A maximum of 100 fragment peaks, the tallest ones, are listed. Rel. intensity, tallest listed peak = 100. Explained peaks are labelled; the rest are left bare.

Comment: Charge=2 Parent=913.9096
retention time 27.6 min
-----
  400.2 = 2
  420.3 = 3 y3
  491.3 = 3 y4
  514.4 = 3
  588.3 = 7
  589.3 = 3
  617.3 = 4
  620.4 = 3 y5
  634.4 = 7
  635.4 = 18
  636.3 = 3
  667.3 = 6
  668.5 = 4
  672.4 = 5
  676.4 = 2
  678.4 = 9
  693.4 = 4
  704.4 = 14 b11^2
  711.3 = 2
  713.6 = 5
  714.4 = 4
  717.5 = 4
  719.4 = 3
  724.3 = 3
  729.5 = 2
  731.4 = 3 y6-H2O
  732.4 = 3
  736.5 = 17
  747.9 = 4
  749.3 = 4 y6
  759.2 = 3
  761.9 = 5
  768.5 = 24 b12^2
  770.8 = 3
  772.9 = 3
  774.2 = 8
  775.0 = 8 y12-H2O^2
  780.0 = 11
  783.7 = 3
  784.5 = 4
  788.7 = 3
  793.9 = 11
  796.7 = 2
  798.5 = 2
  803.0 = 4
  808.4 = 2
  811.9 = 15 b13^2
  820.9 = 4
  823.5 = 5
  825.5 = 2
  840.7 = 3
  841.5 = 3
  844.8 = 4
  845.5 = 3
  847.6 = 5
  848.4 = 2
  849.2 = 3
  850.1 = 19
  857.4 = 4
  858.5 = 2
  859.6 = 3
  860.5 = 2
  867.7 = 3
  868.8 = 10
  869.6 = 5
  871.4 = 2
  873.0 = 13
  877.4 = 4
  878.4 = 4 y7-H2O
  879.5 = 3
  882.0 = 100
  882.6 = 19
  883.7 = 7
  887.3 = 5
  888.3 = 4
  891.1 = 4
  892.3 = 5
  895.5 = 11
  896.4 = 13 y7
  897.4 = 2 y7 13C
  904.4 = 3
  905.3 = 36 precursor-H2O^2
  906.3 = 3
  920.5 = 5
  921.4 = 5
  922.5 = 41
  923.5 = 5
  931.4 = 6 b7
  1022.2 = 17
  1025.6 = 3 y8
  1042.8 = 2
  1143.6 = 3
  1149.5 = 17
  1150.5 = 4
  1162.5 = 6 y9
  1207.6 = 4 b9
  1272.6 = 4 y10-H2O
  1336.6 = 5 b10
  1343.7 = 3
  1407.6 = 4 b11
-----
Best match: IM[Oxidation]EM[Oxidation]KHEFEEAKSW, probability 99%
Modifications: oxidation on M2 and oxidation on M4; Molecular formula: C80H119N19O26S2; Theoretical neutral mass: 1825.8015 Da; Error: +1.7 ppm; Explained intensity: 23%; Bond coverage: 9 of 13; Species: Homo sapiens; Order taken from the database: I1-K5

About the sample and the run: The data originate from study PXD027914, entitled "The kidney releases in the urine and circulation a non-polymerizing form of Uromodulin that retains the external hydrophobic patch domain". In terms of species, the sample is from Homo sapiens. Sample details: method: Orbitrap Fusion Lumos, chymotrypsin digest, CID. Protease used: chymotrypsin. Fragmentation: CID. Expect fragment mass errors of up to 0.5 m/z.